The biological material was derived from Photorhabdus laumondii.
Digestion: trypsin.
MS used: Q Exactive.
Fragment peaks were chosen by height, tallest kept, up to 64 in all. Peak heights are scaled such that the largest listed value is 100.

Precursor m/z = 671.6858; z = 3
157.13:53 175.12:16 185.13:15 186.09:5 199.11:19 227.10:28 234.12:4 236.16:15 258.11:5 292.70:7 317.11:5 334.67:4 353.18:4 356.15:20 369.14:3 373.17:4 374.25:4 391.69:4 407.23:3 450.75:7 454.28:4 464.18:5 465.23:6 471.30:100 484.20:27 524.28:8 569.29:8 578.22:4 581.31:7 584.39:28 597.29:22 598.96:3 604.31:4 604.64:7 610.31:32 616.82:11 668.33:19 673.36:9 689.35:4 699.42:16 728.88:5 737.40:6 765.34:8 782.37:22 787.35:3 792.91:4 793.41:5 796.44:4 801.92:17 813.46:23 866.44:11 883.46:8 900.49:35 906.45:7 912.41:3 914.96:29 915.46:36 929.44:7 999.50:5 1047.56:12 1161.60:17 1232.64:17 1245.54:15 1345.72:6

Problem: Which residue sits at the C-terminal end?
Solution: The residue is arginine (R).

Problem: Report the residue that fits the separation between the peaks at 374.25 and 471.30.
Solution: gap=97.05; residue=proline (P); residue mass=97.05

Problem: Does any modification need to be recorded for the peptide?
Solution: No, nothing to report.

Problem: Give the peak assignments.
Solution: 175.12 is y1 | 374.25 is y3 | 471.30 is y4 | 236.16 is y4++ | 584.39 is y5 | 292.70 is y5++ | 699.42 is y6 | 813.46 is y7 | 407.23 is y7++ | 900.49 is y8 | 450.75 is y8++ | 1047.56 is y9 | 524.28 is y9++ | 1161.60 is y10 | 581.31 is y10++ | 1232.64 is y11 | 616.82 is y11++ | 1345.72 is y12 | 673.36 is y12++ | 737.40 is y13++ | 801.92 is y14++ | 866.44 is y15++ | 914.96 is y16++ | 610.31 is y16+++ | 185.13 is b2 | 668.33 is b6 | 454.28 is y4-NH3 | 796.44 is y7-NH3 | 883.46 is y8-NH3 | 728.88 is y13-NH3++ | 792.91 is y14-H2O++ | 793.41 is y14-NH3++ | 906.45 is y16-NH3++ | 157.13 is a2 | 186.09 is internal AN | 199.11 is internal PE-CO | 227.10 is internal PE | 258.11 is internal EQ | 317.11 is internal SND | 356.15 is internal PEE | 464.18 is internal FSND | 484.20 is internal PEEQ | 597.29 is internal PEEQL | 915.46 is y16++ 13C

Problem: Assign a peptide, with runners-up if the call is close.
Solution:
- ALPEEQLANFSNDIPAKR: almost certain, 99%